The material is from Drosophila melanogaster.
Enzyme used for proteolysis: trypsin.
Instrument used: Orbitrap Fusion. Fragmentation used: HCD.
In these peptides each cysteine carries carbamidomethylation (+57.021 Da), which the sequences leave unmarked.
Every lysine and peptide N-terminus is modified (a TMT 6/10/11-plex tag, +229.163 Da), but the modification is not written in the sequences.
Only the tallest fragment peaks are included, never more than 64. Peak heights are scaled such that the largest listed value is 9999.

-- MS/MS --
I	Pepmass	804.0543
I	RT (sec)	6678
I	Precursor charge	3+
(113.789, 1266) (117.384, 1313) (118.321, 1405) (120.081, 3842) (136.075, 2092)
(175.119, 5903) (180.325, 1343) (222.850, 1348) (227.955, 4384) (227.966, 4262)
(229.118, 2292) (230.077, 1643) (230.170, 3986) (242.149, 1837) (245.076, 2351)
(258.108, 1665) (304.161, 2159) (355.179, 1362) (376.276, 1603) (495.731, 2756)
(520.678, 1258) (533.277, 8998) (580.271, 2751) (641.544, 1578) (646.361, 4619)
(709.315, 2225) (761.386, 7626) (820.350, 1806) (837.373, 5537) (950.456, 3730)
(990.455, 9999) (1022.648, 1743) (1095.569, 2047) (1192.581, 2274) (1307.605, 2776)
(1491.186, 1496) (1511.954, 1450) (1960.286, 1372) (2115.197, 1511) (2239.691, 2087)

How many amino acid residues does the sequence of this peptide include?
The peptide is 18 residues long.

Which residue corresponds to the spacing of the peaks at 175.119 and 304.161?
The residue matching the gap of 129.042 is glutamate (E), residue mass 129.043.

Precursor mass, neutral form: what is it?
2409.141 Da, calculated as (m/z − 1.00728) × 3.

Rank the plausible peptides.
STDLDNDIDELIQEFEER
Confidence in the match: 0.99

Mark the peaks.
b(7)	990.455
b(3)	533.277
b(5)	761.386
y(1)	175.119
y(6)	837.373
b(4)	646.361
whole tag	230.170
imm F	120.081
y(7)	950.456
y(10)	1307.605
y(4)	580.271
DE internal	245.076
DL internal	229.118
y(9)	1192.581
y(5)	709.315
y(2)	304.161
IQ internal	242.149
y(6)-NH3	820.350
QE internal	258.108
DN internal	230.077

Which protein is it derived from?
RNA polymerase II subunit A C-terminal domain phosphatase SSU72 (Ssu72, Q9VWE4), residues 166 to 183.

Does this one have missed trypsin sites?
None were missed.

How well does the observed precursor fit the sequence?
theoretical_mz=804.0535; error=+1.0 ppm.